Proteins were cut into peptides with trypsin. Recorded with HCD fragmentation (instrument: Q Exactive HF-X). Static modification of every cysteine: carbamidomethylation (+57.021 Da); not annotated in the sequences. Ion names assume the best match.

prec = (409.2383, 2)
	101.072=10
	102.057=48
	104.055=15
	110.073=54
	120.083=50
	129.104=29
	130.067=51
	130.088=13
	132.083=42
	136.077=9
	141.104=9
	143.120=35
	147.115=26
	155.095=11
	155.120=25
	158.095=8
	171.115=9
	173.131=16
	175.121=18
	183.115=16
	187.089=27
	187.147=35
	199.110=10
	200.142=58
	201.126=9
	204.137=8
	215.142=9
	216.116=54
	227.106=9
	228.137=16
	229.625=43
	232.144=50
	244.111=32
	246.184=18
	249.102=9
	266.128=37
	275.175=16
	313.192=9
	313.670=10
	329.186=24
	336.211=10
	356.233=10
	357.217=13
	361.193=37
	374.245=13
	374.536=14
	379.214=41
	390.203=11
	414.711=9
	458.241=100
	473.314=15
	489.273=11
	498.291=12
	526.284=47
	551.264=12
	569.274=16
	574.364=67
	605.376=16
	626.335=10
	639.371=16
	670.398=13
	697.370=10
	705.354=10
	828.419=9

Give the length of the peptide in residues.
Length: 7 residues.

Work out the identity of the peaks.
147.115: y1
246.184: y2
374.245: y3
473.314: y4
574.364: y5
244.111: b2
129.104: y1-H2O
130.088: y1-NH3
356.233: y3-H2O
357.217: y3-NH3
216.116: a2
101.072: immonium Q

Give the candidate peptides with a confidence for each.
GWTVQVK (confidence 0.99)
Looks chimeric with: NIGIMAHVDAGK, 3+, precursor 409.22. Ions: y2 204.137, b2 228.137, y3 275.175, y4 390.203, y5 489.273, y6 626.335, y7 697.370, y8 828.419